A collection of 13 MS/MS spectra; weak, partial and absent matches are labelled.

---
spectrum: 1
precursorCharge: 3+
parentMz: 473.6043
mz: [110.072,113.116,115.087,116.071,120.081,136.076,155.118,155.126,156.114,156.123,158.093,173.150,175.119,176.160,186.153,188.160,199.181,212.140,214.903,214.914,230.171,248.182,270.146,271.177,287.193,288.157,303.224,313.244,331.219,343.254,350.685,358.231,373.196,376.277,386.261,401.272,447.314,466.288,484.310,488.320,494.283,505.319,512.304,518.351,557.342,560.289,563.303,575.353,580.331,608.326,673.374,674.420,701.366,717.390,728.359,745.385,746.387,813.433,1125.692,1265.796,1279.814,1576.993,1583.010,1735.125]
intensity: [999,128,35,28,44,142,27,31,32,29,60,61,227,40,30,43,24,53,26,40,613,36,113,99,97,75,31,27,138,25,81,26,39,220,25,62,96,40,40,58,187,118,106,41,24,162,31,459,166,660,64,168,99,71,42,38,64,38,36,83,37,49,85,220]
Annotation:
m/z 175.12: y1
m/z 488.32: y4
m/z 575.35: y5
m/z 674.42: y6
m/z 331.22: b1
m/z 494.28: b2
m/z 608.33: b3
m/z 745.39: b4
m/z 373.20: b4++
m/z 158.09: y1-NH3
m/z 271.18: y2-NH3
m/z 557.34: y5-H2O
m/z 728.36: b4-NH3
m/z 303.22: a1
m/z 466.29: a2
m/z 580.33: a3
m/z 717.39: a4
m/z 270.15: int. SSL-H2O
m/z 288.16: int. SSL
m/z 110.07: immonium H
m/z 136.08: immonium Y
m/z 230.17: intact tag
Candidate: [TMT6plex]-TYNHVSSLIR
How sure: 95%
Competing matches: nothing close
Matched intensity: 63%; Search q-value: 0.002

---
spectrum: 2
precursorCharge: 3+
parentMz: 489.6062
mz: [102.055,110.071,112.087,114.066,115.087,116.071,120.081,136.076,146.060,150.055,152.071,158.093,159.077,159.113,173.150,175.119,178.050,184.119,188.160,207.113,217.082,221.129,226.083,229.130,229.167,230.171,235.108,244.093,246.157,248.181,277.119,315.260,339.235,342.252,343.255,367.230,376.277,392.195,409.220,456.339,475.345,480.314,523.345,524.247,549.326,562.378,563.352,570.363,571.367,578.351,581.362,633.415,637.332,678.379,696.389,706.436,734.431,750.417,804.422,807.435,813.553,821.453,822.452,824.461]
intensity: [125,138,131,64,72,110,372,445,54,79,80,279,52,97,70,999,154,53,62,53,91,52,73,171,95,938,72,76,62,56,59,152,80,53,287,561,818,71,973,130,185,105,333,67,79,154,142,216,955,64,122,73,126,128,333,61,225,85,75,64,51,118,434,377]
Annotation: -
Candidate: none found

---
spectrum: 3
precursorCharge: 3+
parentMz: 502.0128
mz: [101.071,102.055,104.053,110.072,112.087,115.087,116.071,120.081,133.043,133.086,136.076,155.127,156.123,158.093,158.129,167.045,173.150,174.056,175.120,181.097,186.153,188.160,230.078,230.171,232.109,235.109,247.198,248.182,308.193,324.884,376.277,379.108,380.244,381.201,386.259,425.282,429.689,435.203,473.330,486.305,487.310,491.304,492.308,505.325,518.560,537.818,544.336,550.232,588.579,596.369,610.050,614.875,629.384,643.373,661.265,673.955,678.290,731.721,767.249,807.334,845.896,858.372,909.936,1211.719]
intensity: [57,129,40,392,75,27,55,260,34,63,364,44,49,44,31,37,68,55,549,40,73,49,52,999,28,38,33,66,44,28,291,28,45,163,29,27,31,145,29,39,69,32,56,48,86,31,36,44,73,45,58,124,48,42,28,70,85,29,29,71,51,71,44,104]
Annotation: -
Candidate: none found

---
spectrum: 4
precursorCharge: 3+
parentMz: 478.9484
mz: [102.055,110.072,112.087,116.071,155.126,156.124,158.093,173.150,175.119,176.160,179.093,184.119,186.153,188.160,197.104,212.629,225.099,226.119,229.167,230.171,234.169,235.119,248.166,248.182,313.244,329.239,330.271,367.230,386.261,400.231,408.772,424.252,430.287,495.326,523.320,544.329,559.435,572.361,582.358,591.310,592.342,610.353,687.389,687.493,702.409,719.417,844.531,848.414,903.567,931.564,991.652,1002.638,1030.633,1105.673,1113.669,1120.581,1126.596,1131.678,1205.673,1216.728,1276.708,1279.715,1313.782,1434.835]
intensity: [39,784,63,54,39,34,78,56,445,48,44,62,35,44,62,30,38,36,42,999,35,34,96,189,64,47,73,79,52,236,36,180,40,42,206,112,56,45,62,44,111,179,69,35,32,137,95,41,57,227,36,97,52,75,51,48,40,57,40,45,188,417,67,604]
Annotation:
m/z 175.12: y1
m/z 591.31: y5
m/z 848.41: y8
m/z 844.53: b4
m/z 931.56: b5
m/z 1030.63: b6
m/z 1131.68: b7
m/z 158.09: y1-NH3
m/z 1113.67: b7-H2O
m/z 559.44: a1
m/z 687.49: a3
m/z 903.57: a5
m/z 1002.64: a6
m/z 1434.84: precursor
m/z 102.06: immonium E
m/z 112.09: immonium R-NH3
m/z 230.17: intact tag
Candidate: [TMT6plex]-K[TMT6plex]GAESVTER
How sure: 85%
Competing matches: nothing close
Matched intensity: 40%; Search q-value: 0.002

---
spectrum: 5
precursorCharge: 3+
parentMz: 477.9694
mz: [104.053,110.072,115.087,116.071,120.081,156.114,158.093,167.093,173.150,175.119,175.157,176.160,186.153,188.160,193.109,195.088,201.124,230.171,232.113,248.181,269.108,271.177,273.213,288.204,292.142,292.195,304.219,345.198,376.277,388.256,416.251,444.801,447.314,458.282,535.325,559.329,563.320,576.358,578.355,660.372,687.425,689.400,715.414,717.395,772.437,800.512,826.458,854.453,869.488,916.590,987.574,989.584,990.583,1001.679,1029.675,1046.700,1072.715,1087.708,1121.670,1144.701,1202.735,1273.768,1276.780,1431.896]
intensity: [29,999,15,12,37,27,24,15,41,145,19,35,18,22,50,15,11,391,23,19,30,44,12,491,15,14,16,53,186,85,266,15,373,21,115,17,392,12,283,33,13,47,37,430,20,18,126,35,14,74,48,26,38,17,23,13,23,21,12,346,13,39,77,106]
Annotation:
m/z 175.12: y1
m/z 288.20: y2
m/z 1087.71: y7
m/z 345.20: b1
m/z 458.28: b2
m/z 559.33: b3
m/z 916.59: b4
m/z 1029.68: b5
m/z 1144.70: b6
m/z 158.09: y1-NH3
m/z 271.18: y2-NH3
m/z 1001.68: a5
m/z 1431.90: precursor
m/z 687.43: int. TK[TMT6plex]LD
m/z 230.17: intact tag
Candidate: [TMT6plex]-DLTK[TMT6plex]LDLR
How sure: 95%
Competing matches: nothing close
Matched intensity: 30%; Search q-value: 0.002

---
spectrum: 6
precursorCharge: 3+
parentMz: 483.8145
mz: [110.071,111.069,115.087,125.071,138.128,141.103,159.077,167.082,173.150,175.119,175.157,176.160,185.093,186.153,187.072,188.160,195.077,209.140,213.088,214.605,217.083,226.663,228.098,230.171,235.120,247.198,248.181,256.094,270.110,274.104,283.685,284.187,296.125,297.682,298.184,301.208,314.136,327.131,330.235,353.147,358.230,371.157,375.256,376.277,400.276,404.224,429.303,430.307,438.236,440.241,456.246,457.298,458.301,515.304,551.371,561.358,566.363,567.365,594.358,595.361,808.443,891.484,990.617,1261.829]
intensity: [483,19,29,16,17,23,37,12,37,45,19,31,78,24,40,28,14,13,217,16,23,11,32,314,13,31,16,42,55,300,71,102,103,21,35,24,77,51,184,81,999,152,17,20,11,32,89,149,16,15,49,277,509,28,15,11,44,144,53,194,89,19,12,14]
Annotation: -
Candidate: not identified

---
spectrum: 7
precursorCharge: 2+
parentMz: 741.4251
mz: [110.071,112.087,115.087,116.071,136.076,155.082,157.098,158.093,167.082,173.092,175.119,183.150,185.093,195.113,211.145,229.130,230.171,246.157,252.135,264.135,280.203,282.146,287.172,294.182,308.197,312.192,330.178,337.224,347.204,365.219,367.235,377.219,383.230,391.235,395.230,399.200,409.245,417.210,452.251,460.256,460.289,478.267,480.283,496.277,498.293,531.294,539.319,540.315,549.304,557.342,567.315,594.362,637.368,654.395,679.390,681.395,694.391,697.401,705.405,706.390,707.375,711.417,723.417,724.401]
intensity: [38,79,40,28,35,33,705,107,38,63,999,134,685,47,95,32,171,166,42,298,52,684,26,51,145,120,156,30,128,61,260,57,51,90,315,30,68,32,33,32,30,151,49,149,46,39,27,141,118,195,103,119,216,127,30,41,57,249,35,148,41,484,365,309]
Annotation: -
Candidate: not identified

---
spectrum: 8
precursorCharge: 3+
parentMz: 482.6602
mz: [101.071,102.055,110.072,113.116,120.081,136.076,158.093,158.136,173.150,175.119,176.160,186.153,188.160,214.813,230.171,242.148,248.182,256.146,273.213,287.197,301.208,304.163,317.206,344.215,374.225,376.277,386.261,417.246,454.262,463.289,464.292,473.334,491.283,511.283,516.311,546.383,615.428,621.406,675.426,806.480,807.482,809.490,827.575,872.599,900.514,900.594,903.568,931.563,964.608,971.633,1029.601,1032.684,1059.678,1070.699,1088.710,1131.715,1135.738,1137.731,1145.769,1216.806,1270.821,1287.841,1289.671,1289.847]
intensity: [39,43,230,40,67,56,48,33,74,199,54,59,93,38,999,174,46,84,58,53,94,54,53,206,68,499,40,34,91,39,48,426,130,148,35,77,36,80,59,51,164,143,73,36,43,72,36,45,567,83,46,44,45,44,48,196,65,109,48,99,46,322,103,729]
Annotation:
m/z 376.28: y1
m/z 546.38: y3
m/z 675.43: y4
m/z 1032.68: y5
m/z 1145.77: y6
m/z 301.21: b1
m/z 900.59: b4
m/z 971.63: b5
m/z 1070.70: b6
m/z 273.21: a1
m/z 872.60: a4
m/z 102.06: immonium E
m/z 230.17: intact tag
Candidate: [TMT6plex]-ALK[TMT6plex]EAVK[TMT6plex]
How sure: 75%
Competing matches: [TMT6plex]-AIK[TMT6plex]EAVK[TMT6plex] (15%)
The sequence fits with Ile and with Leu.

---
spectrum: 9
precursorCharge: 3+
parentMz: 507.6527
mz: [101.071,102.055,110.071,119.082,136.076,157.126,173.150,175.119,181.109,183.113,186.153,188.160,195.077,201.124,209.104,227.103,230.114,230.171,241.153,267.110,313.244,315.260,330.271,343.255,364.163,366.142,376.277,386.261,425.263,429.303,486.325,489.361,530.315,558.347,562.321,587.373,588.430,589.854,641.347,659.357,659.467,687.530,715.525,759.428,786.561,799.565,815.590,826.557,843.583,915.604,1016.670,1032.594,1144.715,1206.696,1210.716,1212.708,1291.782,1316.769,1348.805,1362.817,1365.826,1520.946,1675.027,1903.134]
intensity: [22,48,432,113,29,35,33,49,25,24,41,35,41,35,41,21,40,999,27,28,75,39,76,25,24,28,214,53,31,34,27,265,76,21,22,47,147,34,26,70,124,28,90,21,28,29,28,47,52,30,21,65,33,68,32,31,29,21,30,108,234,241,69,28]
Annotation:
m/z 376.28: y1
m/z 489.36: y2
m/z 589.85: y6++
m/z 343.26: b1
m/z 1032.59: b5
m/z 315.26: a1
m/z 1520.95: precursor
m/z 230.17: intact tag
Candidate: [TMT6plex]-IC[Carbamidomethyl]GK[TMT6plex]DLK[TMT6plex]
How sure: 25%
Competing matches: nothing close

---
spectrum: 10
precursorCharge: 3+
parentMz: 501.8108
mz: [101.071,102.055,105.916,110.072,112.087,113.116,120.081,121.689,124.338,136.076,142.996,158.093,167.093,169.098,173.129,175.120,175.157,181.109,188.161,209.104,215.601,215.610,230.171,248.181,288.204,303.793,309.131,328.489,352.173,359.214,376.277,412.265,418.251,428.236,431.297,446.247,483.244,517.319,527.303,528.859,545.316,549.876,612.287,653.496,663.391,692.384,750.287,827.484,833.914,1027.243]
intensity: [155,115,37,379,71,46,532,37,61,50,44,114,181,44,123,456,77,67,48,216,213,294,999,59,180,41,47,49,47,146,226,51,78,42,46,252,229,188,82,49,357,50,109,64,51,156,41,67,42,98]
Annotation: -
Candidate: not identified

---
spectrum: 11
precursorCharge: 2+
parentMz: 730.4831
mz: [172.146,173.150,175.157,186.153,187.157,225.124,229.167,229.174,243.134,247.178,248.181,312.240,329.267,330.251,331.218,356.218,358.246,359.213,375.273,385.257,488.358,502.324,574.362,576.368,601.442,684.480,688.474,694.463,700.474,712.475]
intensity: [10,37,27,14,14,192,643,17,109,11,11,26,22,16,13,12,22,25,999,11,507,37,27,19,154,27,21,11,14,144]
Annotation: -
Candidate: no confident match

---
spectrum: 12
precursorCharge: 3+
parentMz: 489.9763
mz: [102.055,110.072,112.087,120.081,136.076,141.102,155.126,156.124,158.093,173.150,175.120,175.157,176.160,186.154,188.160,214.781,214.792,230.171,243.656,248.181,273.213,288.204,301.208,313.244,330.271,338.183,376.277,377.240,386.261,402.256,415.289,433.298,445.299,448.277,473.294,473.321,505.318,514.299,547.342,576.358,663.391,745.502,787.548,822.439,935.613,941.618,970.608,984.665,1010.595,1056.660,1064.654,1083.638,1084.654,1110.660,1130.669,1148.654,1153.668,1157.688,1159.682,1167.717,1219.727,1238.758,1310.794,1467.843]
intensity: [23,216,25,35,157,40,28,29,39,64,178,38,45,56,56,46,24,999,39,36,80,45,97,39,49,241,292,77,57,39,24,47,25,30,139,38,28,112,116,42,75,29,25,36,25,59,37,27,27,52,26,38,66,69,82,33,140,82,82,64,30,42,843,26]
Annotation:
m/z 376.28: y1
m/z 505.32: y2
m/z 576.36: y3
m/z 663.39: y4
m/z 1167.72: y6
m/z 301.21: b1
m/z 448.28: b2
m/z 273.21: a1
m/z 102.06: immonium E
m/z 120.08: immonium F
m/z 230.17: intact tag
Candidate: [TMT6plex]-AFK[TMT6plex]SAEK[TMT6plex]
How sure: 95%
Competing matches: nothing close
Matched intensity: 30%; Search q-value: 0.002

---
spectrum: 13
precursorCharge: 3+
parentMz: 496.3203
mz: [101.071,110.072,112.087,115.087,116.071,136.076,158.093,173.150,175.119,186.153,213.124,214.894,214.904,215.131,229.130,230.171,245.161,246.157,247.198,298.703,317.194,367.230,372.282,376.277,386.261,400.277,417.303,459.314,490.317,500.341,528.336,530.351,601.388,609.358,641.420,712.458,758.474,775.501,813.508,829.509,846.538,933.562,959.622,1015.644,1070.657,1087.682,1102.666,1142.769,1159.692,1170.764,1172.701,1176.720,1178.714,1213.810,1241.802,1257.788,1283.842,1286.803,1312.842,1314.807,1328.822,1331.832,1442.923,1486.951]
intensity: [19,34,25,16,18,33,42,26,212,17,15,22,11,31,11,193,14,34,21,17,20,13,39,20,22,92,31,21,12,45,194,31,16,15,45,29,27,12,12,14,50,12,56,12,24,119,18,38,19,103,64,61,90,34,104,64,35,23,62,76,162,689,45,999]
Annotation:
m/z 175.12: y1
m/z 846.54: y5
m/z 959.62: y6
m/z 528.34: b3
m/z 641.42: b4
m/z 1312.84: b8
m/z 158.09: y1-NH3
m/z 829.51: y5-NH3
m/z 500.34: a3
m/z 490.32: precursor-H2O+++
m/z 1486.95: precursor
m/z 101.07: immonium Q
m/z 112.09: immonium R-NH3
m/z 230.17: intact tag
Candidate: [TMT6plex]-ALNLQK[TMT6plex]VSR
How sure: 45%
Competing matches: nothing close

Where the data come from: Derived from Homo sapiens. Human iPSC-derived alveolar epithelial type 2 cells (iAEC2s) engineered with a doxycycline-inducible oncogenic KRAS G12D cassette were used to model the earliest events of lung adenocarcinoma initiation. Dox-exposed and vehicle-exposed cells were compared by TMT-labelled deep proteomics and phosphoproteomics; all eight samples were pooled in one TMT set, so every run holds both conditions. Digestion of the proteins employed trypsin. Instrument for these spectra: Q Exactive HF-X. Fragment m/z values are singly charged equivalents where a charge could be assigned, and as recorded otherwise.